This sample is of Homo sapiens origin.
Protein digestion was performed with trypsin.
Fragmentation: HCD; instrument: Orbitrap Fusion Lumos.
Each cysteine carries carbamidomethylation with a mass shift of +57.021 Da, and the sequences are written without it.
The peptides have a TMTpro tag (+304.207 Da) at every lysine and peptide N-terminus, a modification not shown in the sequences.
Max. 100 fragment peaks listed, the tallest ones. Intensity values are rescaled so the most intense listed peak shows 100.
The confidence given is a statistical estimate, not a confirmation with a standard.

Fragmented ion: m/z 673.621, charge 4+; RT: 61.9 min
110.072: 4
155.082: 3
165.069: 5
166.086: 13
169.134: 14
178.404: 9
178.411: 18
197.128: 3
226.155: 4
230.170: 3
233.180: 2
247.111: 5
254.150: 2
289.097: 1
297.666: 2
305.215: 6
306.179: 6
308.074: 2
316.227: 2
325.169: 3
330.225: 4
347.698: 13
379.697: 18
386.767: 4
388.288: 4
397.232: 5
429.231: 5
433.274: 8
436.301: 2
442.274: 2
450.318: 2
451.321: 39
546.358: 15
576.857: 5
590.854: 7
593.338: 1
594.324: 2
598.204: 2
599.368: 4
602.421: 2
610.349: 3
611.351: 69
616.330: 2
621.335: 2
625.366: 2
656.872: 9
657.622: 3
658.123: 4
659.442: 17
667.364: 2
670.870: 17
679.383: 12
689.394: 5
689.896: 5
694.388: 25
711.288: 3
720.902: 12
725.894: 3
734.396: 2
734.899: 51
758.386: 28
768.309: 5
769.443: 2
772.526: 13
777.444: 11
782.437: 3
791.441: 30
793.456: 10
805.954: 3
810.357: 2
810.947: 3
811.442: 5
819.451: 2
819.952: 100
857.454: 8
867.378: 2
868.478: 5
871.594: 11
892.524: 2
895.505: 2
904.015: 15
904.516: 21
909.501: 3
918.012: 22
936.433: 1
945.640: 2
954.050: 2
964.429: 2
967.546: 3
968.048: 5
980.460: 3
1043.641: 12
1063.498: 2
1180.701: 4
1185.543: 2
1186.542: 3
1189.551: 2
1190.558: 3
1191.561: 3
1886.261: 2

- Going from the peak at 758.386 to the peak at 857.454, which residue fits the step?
  The match is valine (V): gap 99.068, residue mass 99.068.

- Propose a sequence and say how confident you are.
    QLILVGDHCQLGPVVM(ox)CK, firm

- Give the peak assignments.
  451.321  y1
611.351  y2
306.179  y2²⁺
758.386  y3
379.697  y3²⁺
857.454  y4
429.231  y4²⁺
433.274  b1
546.358  b2
659.442  b3
772.526  b4
871.594  b5
1043.641  b7
1180.701  b8
590.854  b8²⁺
670.870  b9²⁺
734.899  b10²⁺
791.441  b11²⁺
819.952  b12²⁺
868.478  b13²⁺
918.012  b14²⁺
967.546  b15²⁺
593.338  y2-H2O
594.324  y2-NH3
297.666  y2-NH3²⁺
694.388  y3-CH4SO
347.698  y3-CH4SO²⁺
793.456  y4-CH4SO
397.232  y4-CH4SO²⁺
892.524  y5-CH4SO
725.894  b10-H2O²⁺
782.437  b11-H2O²⁺
810.947  b12-H2O²⁺
811.442  b12-NH3²⁺
909.501  b14-NH3²⁺
657.622  p-CH4SO⁴⁺
155.082  internal GP
169.134  internal PV-CO
197.128  internal PV
247.111  internal VM(ox)
254.150  internal GPV
289.097  internal CQ
308.074  internal M(ox)C
110.072  Imm-H
305.215  whole tag
968.048  b15²⁺ M+1

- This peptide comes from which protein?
  Regulator of nonsense transcripts 1 (UPF1, Q92900), residues 667 to 684.